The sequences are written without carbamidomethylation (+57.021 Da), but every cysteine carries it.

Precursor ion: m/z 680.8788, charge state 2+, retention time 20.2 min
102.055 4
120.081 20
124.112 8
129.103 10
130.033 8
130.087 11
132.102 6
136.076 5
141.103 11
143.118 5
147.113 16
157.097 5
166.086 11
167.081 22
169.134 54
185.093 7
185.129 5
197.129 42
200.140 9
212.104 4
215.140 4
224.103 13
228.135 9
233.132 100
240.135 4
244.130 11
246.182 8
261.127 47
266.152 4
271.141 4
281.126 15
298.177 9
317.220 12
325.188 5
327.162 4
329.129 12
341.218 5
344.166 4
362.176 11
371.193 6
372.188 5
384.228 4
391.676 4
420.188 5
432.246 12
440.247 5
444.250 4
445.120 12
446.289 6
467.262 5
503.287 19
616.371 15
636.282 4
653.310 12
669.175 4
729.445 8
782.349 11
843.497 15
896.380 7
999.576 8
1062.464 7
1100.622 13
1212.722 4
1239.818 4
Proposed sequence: no confident match
Precursor neutral mass: 1359.743 Da

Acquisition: Peptides were produced with trypsin as the protease. MS2 spectra: HCD, acquired on Q Exactive.